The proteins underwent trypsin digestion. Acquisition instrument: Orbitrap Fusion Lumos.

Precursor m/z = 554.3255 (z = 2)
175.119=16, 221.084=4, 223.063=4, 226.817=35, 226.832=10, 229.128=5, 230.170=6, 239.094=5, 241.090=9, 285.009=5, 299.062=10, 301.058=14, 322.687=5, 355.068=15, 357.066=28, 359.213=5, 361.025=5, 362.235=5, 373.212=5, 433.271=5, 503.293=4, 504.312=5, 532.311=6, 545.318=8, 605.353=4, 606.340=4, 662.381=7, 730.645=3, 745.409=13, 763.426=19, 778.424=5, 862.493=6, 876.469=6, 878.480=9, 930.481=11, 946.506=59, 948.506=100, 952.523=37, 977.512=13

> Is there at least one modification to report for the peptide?
Yes. Mods: a TMTpro tag on the N-terminus.

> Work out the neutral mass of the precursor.
Taking the proton mass 1.00728 off the m/z and then multiplying by 2 gives 1106.636 Da.

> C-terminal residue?
Arginine (R)

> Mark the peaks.
175.119 [y1], 229.128 [y2-17], 362.235 [b1], 433.271 [b2], 503.293 [y5], 504.312 [b3], 545.318 [precursor-18(2+)], 605.353 [b4], 662.381 [b5], 745.409 [b6-18], 763.426 [b6], 862.493 [b7]

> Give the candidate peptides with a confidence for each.
[TMTpro]-GAATGTVAR
ID confidence: almost certain

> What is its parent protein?
NtrC family transcriptional regulator (Bd1891, Q6MLW2), residues 290 to 298.

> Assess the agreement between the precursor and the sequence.
Calculated m/z: 554.3257; error: -0.4 ppm.

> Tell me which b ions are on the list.
b1, b2, b3, b4, b5, b6 and b7.